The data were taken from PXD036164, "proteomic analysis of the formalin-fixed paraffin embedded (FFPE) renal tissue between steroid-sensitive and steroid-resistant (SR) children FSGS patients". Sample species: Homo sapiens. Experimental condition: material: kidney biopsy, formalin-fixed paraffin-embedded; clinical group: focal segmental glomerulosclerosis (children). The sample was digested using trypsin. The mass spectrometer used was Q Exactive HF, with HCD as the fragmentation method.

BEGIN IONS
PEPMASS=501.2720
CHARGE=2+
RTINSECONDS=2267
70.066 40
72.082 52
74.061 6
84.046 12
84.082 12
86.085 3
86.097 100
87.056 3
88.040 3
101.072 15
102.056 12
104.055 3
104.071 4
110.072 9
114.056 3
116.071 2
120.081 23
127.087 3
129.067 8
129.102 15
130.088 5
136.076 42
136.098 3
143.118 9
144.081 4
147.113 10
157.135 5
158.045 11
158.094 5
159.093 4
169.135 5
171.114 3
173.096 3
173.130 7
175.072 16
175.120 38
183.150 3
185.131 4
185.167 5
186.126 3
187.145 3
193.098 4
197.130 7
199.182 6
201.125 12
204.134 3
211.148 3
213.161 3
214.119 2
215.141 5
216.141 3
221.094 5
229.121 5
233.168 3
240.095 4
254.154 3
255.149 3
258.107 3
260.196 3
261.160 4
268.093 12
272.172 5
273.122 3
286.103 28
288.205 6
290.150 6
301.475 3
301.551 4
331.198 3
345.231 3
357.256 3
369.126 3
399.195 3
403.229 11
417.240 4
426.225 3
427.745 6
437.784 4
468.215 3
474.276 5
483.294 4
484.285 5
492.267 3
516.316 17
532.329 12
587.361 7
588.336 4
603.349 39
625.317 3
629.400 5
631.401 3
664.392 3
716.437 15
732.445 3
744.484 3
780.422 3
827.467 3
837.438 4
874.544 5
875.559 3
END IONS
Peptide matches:
* (fo)-EQLSLLDR | 0.90
Modified residues: formylation on the N-terminus; Formula: C42H72N12O16; Share of listed intensity explained: 40%; Backbone bonds with an ion: 7 of 7; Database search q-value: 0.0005; From protein: Alpha-1-antichymotrypsin (SERPINA3, P01011); Precursor neutral mass: 1000.529 Da; Order not fixed by the main ion series: none
Matched peaks:
y1 175.12
y2 290.15
y3 403.23
y4 516.32
y5 603.35
y6 716.44
b1 158.05
b2 286.10
b3 399.20
y1-NH3 158.09
y2-NH3 273.12
y7-NH3 827.47
b2-H2O 268.09
b4-H2O 468.22
a2 258.11
p-H2O++ 492.27
imm E-H2O 84.05
imm L/I 86.10
imm D 88.04
imm Q 101.07
imm E 102.06